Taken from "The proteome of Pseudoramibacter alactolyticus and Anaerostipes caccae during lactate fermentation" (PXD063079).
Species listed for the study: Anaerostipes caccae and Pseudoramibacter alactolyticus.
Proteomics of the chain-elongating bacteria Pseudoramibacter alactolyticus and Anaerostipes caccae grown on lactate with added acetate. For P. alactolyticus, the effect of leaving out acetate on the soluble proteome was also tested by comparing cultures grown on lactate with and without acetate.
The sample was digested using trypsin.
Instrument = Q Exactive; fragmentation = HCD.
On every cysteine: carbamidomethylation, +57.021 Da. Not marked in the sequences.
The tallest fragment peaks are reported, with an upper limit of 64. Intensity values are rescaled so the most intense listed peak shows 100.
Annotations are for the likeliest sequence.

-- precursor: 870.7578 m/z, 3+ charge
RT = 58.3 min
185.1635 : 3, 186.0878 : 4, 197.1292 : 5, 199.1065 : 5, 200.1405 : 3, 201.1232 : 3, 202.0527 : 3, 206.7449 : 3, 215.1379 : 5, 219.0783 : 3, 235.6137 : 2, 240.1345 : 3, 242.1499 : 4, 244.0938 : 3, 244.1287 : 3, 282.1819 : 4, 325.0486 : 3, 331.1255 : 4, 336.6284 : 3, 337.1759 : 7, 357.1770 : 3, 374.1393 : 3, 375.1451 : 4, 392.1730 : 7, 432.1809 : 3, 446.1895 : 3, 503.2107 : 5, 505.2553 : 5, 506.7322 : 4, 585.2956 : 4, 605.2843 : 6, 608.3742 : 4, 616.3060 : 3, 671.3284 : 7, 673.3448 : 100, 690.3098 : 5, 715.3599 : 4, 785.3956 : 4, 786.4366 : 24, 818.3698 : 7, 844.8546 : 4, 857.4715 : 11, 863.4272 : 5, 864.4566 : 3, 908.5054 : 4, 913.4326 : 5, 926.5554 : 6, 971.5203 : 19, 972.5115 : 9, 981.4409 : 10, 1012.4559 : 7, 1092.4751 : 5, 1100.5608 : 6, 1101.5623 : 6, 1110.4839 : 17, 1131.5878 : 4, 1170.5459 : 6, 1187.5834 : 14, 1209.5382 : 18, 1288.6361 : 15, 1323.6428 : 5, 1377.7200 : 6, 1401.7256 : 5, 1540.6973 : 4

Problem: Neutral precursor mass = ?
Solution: A neutral mass of 2609.252 Da follows from (m/z − 1.00728) × 3.

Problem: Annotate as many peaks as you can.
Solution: y_3 +CGR (392.1730); y_4 +I (505.2553); y_6 +PA (673.3448); y_6^2+ (337.1759); y_7 +L (786.4366); y_8 +A (857.4715); y_9 +N (971.5203); y_10 +E (1100.5608); y_11 +S (1187.5834); y_12 +T (1288.6361); y_13 +I (1401.7256); b_3 +VAA (242.1499); b_7 (690.3098); b_9 +GA (818.3698); b_10 +Y (981.4409); b_11 +E (1110.4839); b_12 +V (1209.5382); y_3-17 (375.1451); y_11-17 (1170.5459); y_11-18^2+ (585.2956); b_11-18 (1092.4751); int(NA) (186.0878); int(IT-18) (197.1292); int(IT) (215.1379); int(EN) (244.0938); int(ALP) (282.1819); int(SEN) (331.1255); y_10 13C (1101.5623)

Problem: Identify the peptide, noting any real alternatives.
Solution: VAAGDFEGAYEVITSENALPAICGR, 99%

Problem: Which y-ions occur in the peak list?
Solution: y3, y4, y6, y7, y8, y9, y10, y11, y12 and y13.

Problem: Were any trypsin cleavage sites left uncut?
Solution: Missed cleavages: none.

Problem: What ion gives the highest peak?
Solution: At m/z 673.3448 the ion is y_6, which denotes the last 6 residues (PAICGR), charge 1+.